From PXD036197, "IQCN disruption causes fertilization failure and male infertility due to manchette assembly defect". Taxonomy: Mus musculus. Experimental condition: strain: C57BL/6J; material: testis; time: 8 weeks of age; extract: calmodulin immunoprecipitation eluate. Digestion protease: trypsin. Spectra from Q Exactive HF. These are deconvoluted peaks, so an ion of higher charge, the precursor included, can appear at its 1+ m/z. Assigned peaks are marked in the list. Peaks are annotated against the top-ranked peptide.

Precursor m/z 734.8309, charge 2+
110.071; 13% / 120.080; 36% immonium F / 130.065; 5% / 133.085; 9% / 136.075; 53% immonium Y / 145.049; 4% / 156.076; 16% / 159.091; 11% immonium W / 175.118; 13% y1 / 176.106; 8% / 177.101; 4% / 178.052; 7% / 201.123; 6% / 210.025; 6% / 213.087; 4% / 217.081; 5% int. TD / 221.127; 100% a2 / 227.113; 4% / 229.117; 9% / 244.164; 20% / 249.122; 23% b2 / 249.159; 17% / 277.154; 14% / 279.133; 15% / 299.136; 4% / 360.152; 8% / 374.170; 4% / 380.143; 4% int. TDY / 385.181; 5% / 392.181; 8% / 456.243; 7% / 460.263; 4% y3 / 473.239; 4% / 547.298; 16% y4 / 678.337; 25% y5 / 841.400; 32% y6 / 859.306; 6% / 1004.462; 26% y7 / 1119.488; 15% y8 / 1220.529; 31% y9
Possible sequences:
  TFTDYYMSWVR, probability 0.99
Modifications: none; Molecular formula: C69H93N15O19S; Calculated mass: 1467.6493 Da; Intensity explained: 65%; Cleavages seen: 8 of 10; Specificity: one end was not made by the enzyme; Order taken from the database: T1-F2, W9-V10